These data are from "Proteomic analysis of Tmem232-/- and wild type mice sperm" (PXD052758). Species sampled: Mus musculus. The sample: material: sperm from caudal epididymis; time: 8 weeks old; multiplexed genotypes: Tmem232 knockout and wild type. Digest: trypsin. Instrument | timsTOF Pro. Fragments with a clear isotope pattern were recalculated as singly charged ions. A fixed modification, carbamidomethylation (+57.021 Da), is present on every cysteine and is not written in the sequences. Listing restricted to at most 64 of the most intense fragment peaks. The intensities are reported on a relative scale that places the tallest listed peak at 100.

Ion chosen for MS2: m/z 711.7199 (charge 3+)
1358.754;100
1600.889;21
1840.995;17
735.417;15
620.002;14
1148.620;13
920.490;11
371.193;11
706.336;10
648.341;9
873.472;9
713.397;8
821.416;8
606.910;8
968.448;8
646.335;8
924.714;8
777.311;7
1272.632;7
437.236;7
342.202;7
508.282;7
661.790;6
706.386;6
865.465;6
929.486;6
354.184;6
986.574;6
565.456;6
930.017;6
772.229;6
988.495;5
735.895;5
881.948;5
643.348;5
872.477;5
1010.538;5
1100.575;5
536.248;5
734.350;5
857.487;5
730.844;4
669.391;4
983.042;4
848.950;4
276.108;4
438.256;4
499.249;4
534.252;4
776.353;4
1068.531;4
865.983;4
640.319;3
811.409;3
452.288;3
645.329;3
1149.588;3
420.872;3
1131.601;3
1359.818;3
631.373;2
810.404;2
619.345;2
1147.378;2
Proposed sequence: LYQELQPLYLNLHAYVR
Chance of being right: 0.90
Chemical formula: C101H153N25O26
Calculated mass: 2132.1419 Da
Matched intensity: 34%
Cleavages seen: 7 of 16
From protein: Angiotensin-converting enzyme (Ace, P09470)
Taxon: Mus musculus
Order not shown by the fragments: Y2-E4, L5-Q6, P7-Y9, N11-H13, Y15-R17
Fragment assignments:
1358.754;100 [y11]
1600.889;21 [?]
1840.995;17 [?]
735.417;15 [?]
620.002;14 [?]
1148.620;13 [b9]
920.490;11 [y15-NH3(2+)]
371.193;11 [internal QEL]
706.336;10 [?]
648.341;9 [?]
873.472;9 [?]
713.397;8 [?]
821.416;8 [?]
606.910;8 [?]
968.448;8 [?]
646.335;8 [?]
924.714;8 [?]
777.311;7 [?]
1272.632;7 [?]
437.236;7 [?]
342.202;7 [?]
508.282;7 [y4]
661.790;6 [?]
706.386;6 [?]
865.465;6 [?]
929.486;6 [?]
354.184;6 [?]
986.574;6 [?]
565.456;6 [?]
930.017;6 [?]
772.229;6 [?]
988.495;5 [?]
735.895;5 [?]
881.948;5 [?]
643.348;5 [?]
872.477;5 [y7]
1010.538;5 [y16(2+)]
1100.575;5 [?]
536.248;5 [?]
734.350;5 [?]
857.487;5 [?]
730.844;4 [?]
669.391;4 [?]
983.042;4 [?]
848.950;4 [b14(2+)]
276.108;4 [?]
438.256;4 [?]
499.249;4 [internal QELQ]
534.252;4 [b4]
776.353;4 [?]
1068.531;4 [?]
865.983;4 [?]
640.319;3 [?]
811.409;3 [?]
452.288;3 [internal LQPL]
645.329;3 [?]
1149.588;3 [?]
420.872;3 [?]
1131.601;3 [y9-NH3]
1359.818;3 [?]
631.373;2 [?]
810.404;2 [?]
619.345;2 [?]
1147.378;2 [?]